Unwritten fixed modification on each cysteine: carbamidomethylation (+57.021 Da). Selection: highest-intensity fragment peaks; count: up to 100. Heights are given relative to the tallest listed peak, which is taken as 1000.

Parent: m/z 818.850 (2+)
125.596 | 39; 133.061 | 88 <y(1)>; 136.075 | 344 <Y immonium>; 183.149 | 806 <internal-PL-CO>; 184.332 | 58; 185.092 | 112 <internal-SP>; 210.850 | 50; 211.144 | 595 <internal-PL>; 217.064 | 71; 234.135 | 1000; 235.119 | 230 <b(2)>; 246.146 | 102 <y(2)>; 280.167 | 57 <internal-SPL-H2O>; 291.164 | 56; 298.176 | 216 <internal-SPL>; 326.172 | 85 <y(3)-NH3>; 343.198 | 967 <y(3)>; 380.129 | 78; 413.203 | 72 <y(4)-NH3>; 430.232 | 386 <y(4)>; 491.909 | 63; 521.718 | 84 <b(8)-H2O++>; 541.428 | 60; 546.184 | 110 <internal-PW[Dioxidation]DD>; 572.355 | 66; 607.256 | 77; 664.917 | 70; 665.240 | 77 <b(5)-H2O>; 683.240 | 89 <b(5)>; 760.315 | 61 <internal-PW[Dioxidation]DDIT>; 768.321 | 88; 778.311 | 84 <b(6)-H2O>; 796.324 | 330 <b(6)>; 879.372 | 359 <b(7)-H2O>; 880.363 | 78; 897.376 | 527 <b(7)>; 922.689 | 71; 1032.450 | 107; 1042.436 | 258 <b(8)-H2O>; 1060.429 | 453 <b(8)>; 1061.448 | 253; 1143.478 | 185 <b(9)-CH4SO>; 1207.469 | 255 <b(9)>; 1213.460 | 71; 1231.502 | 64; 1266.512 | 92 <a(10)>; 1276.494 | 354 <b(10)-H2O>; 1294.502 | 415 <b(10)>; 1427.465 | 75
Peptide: HPW[Dioxidation]DDITYM[Oxidation]SPLN, 0.85
Formula: C72H101N17O25S | Calculated monoisotopic mass: 1635.6875 Da | Intensity explained: 76% | Cleavages seen: 9 of 12 | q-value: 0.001

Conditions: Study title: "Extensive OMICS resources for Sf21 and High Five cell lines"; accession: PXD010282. Species listed for the study: Spodoptera frugiperda and Trichoplusia ni. The sample: strain: High Five; material: cells; extract: tryptic peptides, high pH reversed-phase prefractionated; method: MaxQuant Andromeda peak list, HCD FTMS. Proteins were cut into peptides with trypsin. Charge deconvolution was applied to those fragments whose charge was readable.